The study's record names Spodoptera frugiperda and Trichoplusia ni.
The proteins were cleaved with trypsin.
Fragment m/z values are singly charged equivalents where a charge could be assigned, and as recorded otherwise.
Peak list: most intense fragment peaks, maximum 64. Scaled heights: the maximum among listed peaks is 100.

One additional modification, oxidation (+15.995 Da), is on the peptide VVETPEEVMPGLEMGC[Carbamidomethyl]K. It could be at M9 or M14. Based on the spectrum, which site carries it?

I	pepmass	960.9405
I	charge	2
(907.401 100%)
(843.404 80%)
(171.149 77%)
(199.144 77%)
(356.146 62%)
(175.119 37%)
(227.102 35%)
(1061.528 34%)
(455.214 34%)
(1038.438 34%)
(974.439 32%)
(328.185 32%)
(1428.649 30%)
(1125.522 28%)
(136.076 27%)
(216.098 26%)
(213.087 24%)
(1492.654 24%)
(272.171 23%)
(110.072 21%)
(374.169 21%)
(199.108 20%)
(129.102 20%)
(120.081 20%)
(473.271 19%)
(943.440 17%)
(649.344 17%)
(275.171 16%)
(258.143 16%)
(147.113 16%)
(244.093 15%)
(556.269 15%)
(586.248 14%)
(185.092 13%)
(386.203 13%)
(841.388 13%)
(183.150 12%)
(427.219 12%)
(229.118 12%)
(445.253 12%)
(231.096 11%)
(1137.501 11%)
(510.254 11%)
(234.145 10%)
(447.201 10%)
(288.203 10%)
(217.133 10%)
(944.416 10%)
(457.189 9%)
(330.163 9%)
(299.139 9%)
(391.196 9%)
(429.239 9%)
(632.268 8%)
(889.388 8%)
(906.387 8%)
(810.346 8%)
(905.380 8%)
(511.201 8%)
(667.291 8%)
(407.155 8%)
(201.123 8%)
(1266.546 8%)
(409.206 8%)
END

Checked against y(4) at 511.201, y(7) at 810.346 and y(8) at 907.401: M14 fits, no fit for M9. It sits on M14: VVETPEEVMPGLEM[Oxidation]GC[Carbamidomethyl]K.

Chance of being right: 99%
Fragment annotation:
129.102 y(1)-H2O
147.113 y(1)
171.149 a(2)
199.144 b(2)
328.185 b(3)
356.146 int PEE
427.219 int VETP
429.239 b(4)
447.201 y(4)-CH4SO
455.214 int PEEV
457.189 int ETPE
511.201 y(4)
810.346 y(7)
843.404 y(8)-CH4SO
889.388 y(8)-H2O
907.401 y(8)
974.439 y(9)-CH4SO
1038.438 y(9)
1137.501 y(10)
1266.546 y(11)
1428.649 y(13)-CH4SO
1492.654 y(13)